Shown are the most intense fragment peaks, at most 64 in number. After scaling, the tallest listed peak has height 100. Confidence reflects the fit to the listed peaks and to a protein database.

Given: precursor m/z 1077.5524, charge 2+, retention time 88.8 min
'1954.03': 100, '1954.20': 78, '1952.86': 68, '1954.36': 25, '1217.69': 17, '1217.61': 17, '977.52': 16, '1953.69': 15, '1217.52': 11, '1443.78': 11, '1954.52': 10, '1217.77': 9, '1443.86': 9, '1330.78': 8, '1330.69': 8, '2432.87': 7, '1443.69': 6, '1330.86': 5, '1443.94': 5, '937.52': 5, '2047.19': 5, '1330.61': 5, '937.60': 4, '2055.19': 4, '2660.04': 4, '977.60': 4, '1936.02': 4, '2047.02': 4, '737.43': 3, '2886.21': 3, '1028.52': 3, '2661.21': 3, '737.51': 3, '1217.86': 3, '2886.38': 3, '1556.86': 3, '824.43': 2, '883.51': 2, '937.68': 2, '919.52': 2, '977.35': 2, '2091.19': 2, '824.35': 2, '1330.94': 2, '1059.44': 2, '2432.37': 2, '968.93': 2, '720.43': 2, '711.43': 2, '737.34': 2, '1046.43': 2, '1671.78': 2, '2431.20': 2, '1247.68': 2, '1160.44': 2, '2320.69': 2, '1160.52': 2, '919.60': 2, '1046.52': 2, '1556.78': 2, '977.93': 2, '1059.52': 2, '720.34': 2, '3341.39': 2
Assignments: 720.43 y(6), 883.51 y(7) +Y, 1046.52 y(8) +Y, 1217.69 y(10) +GN, 1330.78 y(11) +L, 1443.78 y(12) +I, 1556.86 y(13) +I, 1954.03 y(17), 2055.19 y(18) +T, 711.43 b(7), 824.43 b(8) +I, 937.52 b(9) +L, 1028.52 y(8)-H2O, 1936.02 y(17)-H2O, 919.52 b(9)-H2O, 977.52 b(10)-NH3 or y(17)^2
Call: VTPGQDIILGNYYLTTEEK
Probability correct: 0.99
Next best: none
Calculated monoisotopic mass: 2153.0892 Da | Precursor mass error: +0.5 ppm | Share of listed intensity explained: 34% | Bonds covered: 9 of 18 | Protein: DNA-directed RNA polymerase subunit beta' (rpoC, Q6MRX5) | Location: 543-561 | Precursor neutral mass: 2153.090 Da | Peptide ends: one end was not made by the enzyme | Order taken from the database: P3-D6, G10-N11, L14-K19

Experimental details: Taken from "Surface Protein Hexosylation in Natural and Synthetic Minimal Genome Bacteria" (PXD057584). Species in the dataset: Mycoplasmoides genitalium G37 and Mycoplasma mycoides subsp. capri str. GM12. Sample details: strain: JCVI-Syn3A; material: membrane-enriched cell fraction; genotype: synthetic minimal genome; medium: SP4 medium with 3 mg/mL maltose; time: stationary phase; extract: trypsin/Lys-C digest, C18 cleanup. The proteins had been digested by trypsin. The peptides were measured on LTQ Orbitrap Velos Pro. Fragment masses are of low resolution, good to about 0.5 m/z.